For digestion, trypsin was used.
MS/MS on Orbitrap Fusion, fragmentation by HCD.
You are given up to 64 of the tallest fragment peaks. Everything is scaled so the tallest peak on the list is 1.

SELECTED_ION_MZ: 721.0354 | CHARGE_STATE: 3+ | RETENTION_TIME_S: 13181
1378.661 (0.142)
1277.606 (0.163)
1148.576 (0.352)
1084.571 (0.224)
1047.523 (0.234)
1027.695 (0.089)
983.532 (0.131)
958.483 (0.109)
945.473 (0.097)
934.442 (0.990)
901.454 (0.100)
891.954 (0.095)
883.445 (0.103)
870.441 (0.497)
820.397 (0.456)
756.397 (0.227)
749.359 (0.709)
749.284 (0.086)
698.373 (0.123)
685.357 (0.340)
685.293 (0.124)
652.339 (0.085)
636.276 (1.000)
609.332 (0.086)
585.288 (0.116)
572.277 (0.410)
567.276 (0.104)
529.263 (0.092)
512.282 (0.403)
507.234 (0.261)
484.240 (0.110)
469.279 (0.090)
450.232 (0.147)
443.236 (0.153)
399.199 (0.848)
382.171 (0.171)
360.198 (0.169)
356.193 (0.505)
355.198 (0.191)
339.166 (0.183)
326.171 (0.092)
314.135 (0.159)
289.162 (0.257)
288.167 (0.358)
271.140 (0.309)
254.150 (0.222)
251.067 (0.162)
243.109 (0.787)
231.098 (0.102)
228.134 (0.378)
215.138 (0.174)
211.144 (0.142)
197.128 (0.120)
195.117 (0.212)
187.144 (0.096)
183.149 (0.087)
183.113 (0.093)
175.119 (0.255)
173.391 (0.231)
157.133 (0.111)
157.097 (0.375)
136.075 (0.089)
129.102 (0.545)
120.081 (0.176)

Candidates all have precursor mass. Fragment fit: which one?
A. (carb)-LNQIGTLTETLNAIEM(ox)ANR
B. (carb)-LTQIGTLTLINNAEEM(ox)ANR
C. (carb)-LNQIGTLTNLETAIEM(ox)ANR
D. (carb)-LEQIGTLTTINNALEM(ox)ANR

Answer: A

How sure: 85%
Marked peaks: 129.102 a1, 157.097 b1, 175.119 y1, 187.144 internal TL-CO, 197.128 internal TL-H2O, 215.138 internal TL, 228.134 internal LN, 231.098 internal TE, 243.109 internal NQ, 271.140 b2, 289.162 y2, 356.193 internal NQI, 360.198 y3, 382.171 b3-NH3, 399.199 b3, 443.236 y4-CH4SO, 507.234 y4, 512.282 b4, 572.277 y5-CH4SO, 636.276 y5, 652.339 b6-H2O, 685.357 y6-CH4SO, 749.359 y6, 756.397 y7-CH4SO, 820.397 y7, 870.441 y8-CH4SO, 934.442 y8, 983.532 y9-CH4SO, 1047.523 y9, 1084.571 y10-CH4SO, 1148.576 y10, 1277.606 y11, 1378.661 y12